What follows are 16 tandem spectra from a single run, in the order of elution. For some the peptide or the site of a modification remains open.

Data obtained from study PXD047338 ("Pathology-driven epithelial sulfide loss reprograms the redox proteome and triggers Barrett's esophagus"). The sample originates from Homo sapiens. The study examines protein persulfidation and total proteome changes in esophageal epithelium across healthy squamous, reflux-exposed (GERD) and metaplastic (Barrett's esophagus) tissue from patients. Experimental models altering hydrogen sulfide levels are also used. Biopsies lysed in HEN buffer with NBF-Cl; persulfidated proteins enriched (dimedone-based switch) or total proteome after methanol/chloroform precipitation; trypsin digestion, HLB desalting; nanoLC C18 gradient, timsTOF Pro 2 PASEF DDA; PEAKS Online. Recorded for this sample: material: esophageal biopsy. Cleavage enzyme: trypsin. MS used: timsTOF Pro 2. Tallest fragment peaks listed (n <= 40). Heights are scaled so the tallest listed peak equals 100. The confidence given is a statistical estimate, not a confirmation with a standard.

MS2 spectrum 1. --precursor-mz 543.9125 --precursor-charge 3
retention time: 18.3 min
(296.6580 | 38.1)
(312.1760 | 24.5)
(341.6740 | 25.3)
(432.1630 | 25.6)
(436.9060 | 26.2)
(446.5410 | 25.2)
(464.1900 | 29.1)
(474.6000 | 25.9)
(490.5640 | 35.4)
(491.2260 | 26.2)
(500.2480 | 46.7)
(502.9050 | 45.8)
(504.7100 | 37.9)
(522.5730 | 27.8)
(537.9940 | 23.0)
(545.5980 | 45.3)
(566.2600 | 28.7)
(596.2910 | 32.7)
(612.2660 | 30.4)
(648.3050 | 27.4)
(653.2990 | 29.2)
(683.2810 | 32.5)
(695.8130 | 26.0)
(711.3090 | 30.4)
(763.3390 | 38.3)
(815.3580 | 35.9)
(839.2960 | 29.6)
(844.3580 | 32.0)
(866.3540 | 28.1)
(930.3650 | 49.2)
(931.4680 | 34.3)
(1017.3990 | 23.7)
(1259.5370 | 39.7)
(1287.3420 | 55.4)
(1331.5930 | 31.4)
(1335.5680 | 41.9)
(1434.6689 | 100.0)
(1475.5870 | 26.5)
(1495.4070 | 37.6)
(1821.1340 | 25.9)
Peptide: NKEQLSDMM(+31.99)M(+15.99)INK (doubtful); else NKEQLSDM(+15.99)MM(+31.99)INK (doubtful); else NKEQLSDM(+15.99)M(+31.99)MINK (doubtful)
The fragments leave the site open.
Neutral mass: 1628.716 Da
Annotation, assuming the first:
- y6, 815.3580
- y7, 930.3650
- y8, 1017.3990
- b4, 500.2480
- b6-H2O 2+, 341.6740

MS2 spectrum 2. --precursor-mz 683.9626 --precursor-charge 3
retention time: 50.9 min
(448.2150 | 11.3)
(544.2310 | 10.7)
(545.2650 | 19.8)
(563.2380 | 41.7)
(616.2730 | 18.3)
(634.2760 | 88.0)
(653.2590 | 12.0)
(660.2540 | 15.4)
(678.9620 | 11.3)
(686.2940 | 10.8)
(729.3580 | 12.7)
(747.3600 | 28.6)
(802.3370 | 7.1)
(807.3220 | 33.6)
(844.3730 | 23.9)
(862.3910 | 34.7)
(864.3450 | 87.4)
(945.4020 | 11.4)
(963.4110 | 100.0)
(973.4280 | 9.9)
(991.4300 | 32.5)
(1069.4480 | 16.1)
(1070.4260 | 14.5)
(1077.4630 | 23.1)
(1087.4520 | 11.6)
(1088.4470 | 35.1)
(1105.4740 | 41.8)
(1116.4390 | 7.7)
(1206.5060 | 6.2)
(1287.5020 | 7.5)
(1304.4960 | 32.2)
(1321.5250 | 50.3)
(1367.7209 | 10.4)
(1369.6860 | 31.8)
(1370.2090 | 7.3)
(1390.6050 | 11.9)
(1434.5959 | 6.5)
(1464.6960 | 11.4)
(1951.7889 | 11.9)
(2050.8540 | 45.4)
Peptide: GDRSEDFGVNED(-18.01)LADSDAR (tentative); else GDRSEDFGVNE(-18.01)DLADSDAR (doubtful)
The fragments leave the site open.
Neutral mass: 2048.866 Da
Annotation, assuming the first:
- y4, 448.2150
- y5, 563.2380
- y6, 634.2760
- y7, 747.3600
- y8, 844.3730
- y9, 973.4280
- y10, 1087.4520
- y10 2+, 544.2310
- y13, 1390.6050
- b6, 660.2540
- b7, 807.3220
- b8, 864.3450
- b9, 963.4110
- b10, 1077.4630
- b11, 1206.5060
- y6-H2O, 616.2730
- y7-H2O, 729.3580
- y10-H2O, 1069.4480
- y10-NH3, 1070.4260
- b9-H2O, 945.4020

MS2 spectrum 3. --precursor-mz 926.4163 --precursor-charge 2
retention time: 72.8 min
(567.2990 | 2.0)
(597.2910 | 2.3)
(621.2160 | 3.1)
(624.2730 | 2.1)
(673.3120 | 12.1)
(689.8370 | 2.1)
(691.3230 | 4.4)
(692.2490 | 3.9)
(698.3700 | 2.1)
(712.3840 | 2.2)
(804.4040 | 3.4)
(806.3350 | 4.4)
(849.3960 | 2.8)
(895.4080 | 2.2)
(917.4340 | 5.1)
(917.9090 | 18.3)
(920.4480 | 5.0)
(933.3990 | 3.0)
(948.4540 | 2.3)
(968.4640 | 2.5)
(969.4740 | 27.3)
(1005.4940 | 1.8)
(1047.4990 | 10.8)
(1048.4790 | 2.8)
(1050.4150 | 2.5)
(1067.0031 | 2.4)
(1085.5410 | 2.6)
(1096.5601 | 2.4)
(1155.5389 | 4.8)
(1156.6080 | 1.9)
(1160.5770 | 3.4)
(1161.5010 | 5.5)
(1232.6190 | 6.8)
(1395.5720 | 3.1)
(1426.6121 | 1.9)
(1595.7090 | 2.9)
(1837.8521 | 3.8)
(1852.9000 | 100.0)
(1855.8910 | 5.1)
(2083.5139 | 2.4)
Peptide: M(+15.99)TDQEAIQDLW(+15.99)QWR (doubtful); else M(+15.99)TDQEAIQDLWQW(+15.99)R (doubtful)
The fragments leave the site open.
Neutral mass: 1850.818 Da
Annotation, assuming the first:
- y4, 691.3230
- y5, 804.4040
- y7, 1047.4990
- y8, 1160.5770
- b5, 621.2160
- b6, 692.2490
- b8, 933.3990
- b10, 1161.5010
- y4-H2O, 673.3120
- parent-NH3 2+, 917.9090

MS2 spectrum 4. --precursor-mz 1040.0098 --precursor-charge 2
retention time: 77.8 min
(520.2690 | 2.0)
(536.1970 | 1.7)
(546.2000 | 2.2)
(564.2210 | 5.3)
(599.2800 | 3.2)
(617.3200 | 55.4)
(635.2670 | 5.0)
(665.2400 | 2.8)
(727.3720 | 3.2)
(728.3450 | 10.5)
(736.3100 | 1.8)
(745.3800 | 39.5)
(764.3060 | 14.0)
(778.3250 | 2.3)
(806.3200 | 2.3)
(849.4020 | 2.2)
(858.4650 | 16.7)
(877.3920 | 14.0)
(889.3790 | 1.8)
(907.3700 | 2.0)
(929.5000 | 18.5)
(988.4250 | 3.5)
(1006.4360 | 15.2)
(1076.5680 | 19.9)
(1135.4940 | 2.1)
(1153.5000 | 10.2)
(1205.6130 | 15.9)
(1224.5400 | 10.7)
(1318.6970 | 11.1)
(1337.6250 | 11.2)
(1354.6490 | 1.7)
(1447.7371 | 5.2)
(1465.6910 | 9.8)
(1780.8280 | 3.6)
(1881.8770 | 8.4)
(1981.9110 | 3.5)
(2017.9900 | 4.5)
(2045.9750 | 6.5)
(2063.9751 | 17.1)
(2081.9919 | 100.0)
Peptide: M(+15.99)SVIWERGVVGGKMDENR (doubtful); else M(+31.99)VSMPQTTAGTILDGVNVGR (doubtful); else MVSM(+31.99)PQTTAGTILDGVNVGR (doubtful)
Neutral mass: 2078.005 Da
Annotation, assuming the first:
- y7, 849.4020
- y8-NH3, 889.3790

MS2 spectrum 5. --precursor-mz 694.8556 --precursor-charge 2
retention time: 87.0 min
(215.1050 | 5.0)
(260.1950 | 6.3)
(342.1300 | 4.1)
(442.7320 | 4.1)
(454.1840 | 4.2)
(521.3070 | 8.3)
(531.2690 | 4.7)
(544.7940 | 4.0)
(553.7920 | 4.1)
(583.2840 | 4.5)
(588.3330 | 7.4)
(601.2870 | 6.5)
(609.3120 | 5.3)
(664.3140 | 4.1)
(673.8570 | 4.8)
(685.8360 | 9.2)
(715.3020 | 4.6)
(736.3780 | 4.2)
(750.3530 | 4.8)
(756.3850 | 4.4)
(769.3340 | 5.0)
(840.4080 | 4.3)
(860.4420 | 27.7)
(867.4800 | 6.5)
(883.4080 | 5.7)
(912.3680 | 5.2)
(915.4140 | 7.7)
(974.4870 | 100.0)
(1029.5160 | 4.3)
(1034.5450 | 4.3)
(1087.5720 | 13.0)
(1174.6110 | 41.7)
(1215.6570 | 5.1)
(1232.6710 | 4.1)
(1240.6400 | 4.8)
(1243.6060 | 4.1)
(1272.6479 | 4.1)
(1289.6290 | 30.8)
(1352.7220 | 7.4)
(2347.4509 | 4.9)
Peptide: VDSLND(-18.01)EINFLK (tentative); else VDSLNDE(-18.01)INFLK (doubtful)
The fragments leave the site open.
Protein's organism: Homo sapiens
Neutral mass: 1387.697 Da
Annotation, assuming the first:
- y2, 260.1950
- y4, 521.3070
- y7, 860.4420
- y8, 974.4870
- y9, 1087.5720
- y10, 1174.6110
- y11, 1289.6290
- b2, 215.1050
- parent-H2O 2+, 685.8360

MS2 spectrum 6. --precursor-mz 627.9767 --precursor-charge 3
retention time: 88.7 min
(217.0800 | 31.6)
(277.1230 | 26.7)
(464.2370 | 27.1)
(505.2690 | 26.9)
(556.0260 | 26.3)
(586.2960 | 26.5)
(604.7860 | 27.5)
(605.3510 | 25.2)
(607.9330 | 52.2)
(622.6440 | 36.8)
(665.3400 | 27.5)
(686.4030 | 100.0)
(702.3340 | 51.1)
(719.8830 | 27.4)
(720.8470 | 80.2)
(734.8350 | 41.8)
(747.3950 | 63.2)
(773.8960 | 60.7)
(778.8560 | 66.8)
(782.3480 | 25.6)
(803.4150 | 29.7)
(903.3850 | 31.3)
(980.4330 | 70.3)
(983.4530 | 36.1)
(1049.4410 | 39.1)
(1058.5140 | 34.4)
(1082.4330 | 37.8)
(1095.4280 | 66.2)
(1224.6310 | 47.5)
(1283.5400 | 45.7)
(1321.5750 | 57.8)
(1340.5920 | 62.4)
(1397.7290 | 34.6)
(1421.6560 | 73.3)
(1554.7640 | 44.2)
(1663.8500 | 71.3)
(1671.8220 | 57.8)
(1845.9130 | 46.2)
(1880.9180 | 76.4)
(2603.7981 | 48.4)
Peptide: unknown
Neutral mass: 1880.908 Da

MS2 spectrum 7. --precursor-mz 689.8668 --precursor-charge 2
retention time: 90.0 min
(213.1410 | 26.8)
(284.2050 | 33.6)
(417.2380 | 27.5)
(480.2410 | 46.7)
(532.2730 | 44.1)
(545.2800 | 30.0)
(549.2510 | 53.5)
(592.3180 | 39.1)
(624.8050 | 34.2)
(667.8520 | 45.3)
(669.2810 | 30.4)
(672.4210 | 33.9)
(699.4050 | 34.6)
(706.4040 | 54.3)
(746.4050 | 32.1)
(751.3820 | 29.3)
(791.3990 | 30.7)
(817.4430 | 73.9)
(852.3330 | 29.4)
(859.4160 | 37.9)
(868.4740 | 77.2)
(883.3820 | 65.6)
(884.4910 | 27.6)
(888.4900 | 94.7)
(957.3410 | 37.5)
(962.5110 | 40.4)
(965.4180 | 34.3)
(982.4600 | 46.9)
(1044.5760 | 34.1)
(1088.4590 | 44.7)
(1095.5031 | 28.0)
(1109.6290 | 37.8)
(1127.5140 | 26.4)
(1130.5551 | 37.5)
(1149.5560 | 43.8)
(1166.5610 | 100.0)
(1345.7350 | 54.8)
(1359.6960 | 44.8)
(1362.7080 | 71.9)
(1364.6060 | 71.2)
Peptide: LVAIVDVIDQNR + an aluminium ion in place of three protons (+23.958 Da) (site open) (tentative)
Neutral mass: 1377.719 Da
Annotation:
- y5, 669.2810
- y7, 883.3820
- y8, 982.4600
- y10, 1166.5610
- b9, 962.5110
- y8-NH3, 965.4180
- y10-NH3, 1149.5560
- y11-NH3 2+, 624.8050

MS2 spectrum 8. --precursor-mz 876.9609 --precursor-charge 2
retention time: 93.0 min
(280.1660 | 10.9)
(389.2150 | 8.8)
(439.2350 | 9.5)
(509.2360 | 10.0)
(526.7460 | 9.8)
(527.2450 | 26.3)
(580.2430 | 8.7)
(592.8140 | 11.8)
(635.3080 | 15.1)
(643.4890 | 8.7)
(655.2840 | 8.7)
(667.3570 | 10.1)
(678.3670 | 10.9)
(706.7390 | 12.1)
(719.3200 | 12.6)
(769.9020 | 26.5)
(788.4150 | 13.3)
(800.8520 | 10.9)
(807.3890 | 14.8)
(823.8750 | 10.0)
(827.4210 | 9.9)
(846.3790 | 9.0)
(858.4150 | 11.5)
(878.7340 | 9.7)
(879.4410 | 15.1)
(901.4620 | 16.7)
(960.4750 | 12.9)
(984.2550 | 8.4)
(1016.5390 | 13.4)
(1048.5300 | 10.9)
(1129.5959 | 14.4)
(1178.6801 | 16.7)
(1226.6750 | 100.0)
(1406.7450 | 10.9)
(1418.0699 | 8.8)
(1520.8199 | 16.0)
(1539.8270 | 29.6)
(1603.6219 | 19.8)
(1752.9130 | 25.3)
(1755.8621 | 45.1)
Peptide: VDPSQPIDLTQLVN(+0.98)GR (tentative)
Neutral mass: 1751.907 Da
Annotation:
- y7, 788.4150
- y9, 1016.5390
- y10, 1129.5959
- y11, 1226.6750
- y14 2+, 769.9020
- y15 2+, 827.4210
- b5, 527.2450
- b13, 1406.7450
- y14-H2O, 1520.8199
- b5-H2O, 509.2360
- b10-H2O, 1048.5300
- parent, 1752.9130

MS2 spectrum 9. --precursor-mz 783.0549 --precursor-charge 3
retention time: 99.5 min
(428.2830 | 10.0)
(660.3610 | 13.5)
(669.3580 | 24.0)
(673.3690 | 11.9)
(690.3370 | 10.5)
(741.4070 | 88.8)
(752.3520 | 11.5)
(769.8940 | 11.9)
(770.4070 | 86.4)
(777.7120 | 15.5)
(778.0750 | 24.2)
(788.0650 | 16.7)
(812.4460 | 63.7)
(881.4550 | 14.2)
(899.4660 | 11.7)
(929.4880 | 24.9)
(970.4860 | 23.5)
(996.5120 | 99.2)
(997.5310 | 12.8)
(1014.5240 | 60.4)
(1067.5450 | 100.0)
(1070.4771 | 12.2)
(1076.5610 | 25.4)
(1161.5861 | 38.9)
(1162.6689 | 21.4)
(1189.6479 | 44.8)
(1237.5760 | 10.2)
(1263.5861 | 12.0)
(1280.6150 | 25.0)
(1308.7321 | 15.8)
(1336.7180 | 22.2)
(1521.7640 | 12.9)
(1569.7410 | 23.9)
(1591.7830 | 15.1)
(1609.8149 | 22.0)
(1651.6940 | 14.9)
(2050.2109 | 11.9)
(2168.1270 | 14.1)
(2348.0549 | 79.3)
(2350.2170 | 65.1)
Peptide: GFEATLVQEAPIPAEPGALQER with an aluminium ion in place of three protons (+23.958 Da); the site is not settled (tentative)
Neutral mass: 2346.143 Da
Annotation:
- y6, 673.3690
- y7, 770.4070
- y8, 899.4660
- y9, 970.4860
- y10, 1067.5450
- b10, 1070.4771
- b12, 1280.6150
- y8-H2O, 881.4550
- b12-NH3, 1263.5861

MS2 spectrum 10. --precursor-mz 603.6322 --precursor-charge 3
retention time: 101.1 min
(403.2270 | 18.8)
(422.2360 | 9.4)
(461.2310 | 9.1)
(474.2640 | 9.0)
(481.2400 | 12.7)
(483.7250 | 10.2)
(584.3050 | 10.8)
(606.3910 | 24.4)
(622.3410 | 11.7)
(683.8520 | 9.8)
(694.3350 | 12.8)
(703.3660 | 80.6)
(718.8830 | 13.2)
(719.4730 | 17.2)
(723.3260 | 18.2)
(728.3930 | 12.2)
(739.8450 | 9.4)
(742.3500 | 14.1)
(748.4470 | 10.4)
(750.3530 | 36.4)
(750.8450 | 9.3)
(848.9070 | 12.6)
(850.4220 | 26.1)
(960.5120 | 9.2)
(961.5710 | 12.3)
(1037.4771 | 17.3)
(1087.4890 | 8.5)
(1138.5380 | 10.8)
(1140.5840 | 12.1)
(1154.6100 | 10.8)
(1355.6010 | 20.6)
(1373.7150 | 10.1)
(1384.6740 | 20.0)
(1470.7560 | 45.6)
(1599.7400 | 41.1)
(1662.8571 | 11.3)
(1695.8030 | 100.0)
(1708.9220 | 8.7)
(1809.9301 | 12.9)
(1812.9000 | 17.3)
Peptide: LPVDFVTADKFDENAK (confident)
Theoretical neutral mass: 1807.8992 Da
Explained intensity: 29%
Bonds covered: 8 of 15
Protein's organism: Homo sapiens
Neutral mass: 1807.875 Da
Cleavage: one end was not made by the enzyme
Annotation:
- y4, 461.2310
- y6, 723.3260
- y8 2+, 483.7250
- y9, 1037.4771
- y10, 1138.5380
- y12, 1384.6740
- y13 2+, 750.3530
- y15, 1695.8030

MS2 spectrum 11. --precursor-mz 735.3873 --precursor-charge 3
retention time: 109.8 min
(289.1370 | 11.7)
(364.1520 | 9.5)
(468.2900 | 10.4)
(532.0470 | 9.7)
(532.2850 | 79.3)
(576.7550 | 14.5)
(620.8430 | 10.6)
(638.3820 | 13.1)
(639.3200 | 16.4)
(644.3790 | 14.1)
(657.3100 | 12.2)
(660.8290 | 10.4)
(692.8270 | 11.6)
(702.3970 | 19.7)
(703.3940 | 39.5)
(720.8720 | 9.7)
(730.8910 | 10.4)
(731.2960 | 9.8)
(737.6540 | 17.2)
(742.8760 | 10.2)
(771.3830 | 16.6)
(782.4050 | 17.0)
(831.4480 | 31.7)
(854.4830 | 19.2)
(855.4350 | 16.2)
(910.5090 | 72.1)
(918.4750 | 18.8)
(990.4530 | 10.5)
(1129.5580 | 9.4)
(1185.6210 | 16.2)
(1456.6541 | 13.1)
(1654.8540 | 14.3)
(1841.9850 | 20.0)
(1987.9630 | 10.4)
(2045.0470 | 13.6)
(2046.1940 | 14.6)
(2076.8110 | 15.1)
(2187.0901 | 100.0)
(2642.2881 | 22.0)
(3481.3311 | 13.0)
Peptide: ALLSHFLQFQTSEGIPIM(+15.99)R (tentative); else ALLSHFLQFQTSEGIP(+15.99)IMR (doubtful)
The fragments leave the site open.
Protein's organism: Homo sapiens
Neutral mass: 2203.140 Da
Annotation, assuming the first:
- y4, 532.2850
- y6, 702.3970
- y7, 831.4480
- y8, 918.4750
- b8, 910.5090
- b10, 1185.6210
- y4-CH4SO, 468.2900
- y10-H2O, 1129.5580
- y11-NH3 2+, 639.3200
- b13-H2O 2+, 742.8760
- b14-H2O 2+, 771.3830
- b15-H2O, 1654.8540

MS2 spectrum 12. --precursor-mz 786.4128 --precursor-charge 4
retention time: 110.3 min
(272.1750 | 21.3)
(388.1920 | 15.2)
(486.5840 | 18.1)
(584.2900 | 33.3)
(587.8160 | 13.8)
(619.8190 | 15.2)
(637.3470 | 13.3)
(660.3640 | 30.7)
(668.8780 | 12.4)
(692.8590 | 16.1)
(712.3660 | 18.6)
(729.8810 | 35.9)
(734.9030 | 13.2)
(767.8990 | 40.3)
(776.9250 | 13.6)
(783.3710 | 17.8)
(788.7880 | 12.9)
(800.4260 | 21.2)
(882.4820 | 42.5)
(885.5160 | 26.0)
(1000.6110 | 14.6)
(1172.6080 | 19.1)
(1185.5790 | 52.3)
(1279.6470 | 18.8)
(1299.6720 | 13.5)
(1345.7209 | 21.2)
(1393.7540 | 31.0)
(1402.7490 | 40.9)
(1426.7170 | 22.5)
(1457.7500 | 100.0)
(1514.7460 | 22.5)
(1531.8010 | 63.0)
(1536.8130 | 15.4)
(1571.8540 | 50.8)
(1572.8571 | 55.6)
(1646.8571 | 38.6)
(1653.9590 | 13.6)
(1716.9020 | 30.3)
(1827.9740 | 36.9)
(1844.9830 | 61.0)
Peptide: LFNHLSAVSESIQALGW(+15.99)VAM(+15.99)APKPGPYVK (doubtful)
Neutral mass: 3141.622 Da
Annotation:
- y6, 660.3640
- y8, 885.5160
- y11 2+, 587.8160
- y12 2+, 637.3470
- y16, 1716.9020
- y17, 1844.9830
- y26 4+, 692.8590
- b6, 712.3660
- b8, 882.4820
- b11, 1185.5790
- b13, 1426.7170
- y13-NH3 2+, 729.8810
- y17-NH3, 1827.9740
- b11-H2O 2+, 584.2900

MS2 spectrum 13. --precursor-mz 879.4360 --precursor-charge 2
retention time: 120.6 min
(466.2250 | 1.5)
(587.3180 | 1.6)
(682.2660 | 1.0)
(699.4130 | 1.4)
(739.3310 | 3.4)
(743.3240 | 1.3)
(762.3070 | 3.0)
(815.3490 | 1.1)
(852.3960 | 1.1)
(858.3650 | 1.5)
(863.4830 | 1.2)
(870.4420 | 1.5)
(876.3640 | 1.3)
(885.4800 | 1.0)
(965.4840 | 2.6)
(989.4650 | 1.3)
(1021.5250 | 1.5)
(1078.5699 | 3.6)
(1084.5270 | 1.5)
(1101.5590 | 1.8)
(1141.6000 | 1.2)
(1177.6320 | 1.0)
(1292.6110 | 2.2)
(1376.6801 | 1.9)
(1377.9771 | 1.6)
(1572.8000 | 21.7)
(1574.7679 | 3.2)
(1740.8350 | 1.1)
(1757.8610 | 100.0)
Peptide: GQPFEVLIIASDDGFK with a sodium ion in place of a proton (+21.982 Da) (unlocalised) (tentative)
Neutral mass: 1756.857 Da
Annotation:
- y4, 466.2250
- y7, 739.3310
- y8, 852.3960
- y9, 965.4840
- y10, 1078.5699
- y14, 1572.8000
- b11, 1177.6320
- parent-H2O 2+, 870.4420
- parent, 1757.8610

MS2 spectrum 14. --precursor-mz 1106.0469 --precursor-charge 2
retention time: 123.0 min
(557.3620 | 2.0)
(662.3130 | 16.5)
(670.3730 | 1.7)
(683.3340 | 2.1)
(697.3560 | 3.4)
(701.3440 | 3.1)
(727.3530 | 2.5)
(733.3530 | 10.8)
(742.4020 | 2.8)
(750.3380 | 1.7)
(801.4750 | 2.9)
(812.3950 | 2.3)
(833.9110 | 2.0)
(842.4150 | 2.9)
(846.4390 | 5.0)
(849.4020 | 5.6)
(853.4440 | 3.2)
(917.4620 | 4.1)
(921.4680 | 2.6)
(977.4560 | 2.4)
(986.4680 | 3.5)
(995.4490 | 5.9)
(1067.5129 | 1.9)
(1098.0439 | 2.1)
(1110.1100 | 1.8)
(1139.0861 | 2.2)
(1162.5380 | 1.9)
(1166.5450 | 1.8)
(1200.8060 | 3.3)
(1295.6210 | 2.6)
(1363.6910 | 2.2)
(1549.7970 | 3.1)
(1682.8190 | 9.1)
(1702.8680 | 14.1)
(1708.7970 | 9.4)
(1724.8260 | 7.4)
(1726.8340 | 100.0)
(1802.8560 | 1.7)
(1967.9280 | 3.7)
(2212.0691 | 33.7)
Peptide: LAASASAEFFADIALAPM(+15.99)EAAK (leaning); else LAASASAEFFADIALAP(+15.99)MEAAK (doubtful)
The fragments leave the site open.
Protein's organism: Homo sapiens
Neutral mass: 2210.079 Da
Annotation, assuming the first:
- y6, 662.3130
- y7, 733.3530
- y8, 846.4390
- y9, 917.4620
- y13, 1363.6910
- b8, 701.3440
- b16, 1549.7970
- b8-H2O, 683.3340
- b10-H2O, 977.4560

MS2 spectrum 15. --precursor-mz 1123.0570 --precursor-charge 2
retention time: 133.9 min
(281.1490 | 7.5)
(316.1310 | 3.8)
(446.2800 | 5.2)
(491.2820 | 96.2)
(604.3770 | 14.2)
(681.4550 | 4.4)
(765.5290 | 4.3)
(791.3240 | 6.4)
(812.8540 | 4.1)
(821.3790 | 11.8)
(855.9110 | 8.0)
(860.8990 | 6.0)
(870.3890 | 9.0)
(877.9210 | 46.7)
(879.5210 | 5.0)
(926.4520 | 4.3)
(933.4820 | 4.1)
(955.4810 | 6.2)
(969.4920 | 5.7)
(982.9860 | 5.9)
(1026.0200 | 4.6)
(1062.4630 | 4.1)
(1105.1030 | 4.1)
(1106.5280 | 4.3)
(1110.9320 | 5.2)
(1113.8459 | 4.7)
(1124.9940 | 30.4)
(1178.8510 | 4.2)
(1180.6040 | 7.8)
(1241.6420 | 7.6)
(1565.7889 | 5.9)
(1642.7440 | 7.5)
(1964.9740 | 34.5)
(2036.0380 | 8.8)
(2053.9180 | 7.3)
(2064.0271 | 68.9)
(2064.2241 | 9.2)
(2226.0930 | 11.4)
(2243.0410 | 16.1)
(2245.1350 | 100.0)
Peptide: VVSM(+15.99)DENFHPLNELIPLVY (leaning)
Neutral mass: 2244.099 Da
Annotation:
- y2, 281.1490
- y4, 491.2820
- y5, 604.3770
- b7, 791.3240
- b14 2+, 821.3790
- b15 2+, 877.9210
- b16 2+, 926.4520
- b17, 1964.9740
- b17 2+, 982.9860
- b18, 2064.0271
- b14-NH3 2+, 812.8540
- a18, 2036.0380

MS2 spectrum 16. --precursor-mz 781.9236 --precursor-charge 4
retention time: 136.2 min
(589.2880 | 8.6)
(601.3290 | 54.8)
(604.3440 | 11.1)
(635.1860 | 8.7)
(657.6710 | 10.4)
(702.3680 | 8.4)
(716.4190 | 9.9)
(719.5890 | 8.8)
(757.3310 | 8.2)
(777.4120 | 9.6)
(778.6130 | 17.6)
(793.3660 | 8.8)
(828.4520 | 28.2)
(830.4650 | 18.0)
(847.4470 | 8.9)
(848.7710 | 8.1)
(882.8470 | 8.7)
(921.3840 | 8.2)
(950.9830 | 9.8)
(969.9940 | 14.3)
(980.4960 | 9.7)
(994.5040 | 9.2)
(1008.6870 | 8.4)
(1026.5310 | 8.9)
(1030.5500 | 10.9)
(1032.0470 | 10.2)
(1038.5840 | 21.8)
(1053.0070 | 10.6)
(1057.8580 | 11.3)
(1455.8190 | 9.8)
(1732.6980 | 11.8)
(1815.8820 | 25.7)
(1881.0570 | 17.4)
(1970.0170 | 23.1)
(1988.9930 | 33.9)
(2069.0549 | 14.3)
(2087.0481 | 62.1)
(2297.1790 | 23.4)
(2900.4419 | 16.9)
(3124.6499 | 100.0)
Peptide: KLNNLTFLYLDHN(+0.98)ALESVPLNLPESLR (doubtful); else KLN(+0.98)NLTFLYLDHNALESVPLNLPESLR (doubtful); else KLNN(+0.98)LTFLYLDHNALESVPLNLPESLR (doubtful)
The fragments leave the site open.
Neutral mass: 3123.665 Da
Annotation, assuming the first:
- y5, 601.3290
- y7, 828.4520
- y9, 1038.5840
- b16 2+, 950.9830
- b17 2+, 994.5040
- b18, 2087.0481
- b20, 2297.1790
- y11-NH3 2+, 604.3440
- b17-H2O, 1970.0170
- b18-H2O, 2069.0549
- parent-H2O 4+, 777.4120
- parent, 3124.6499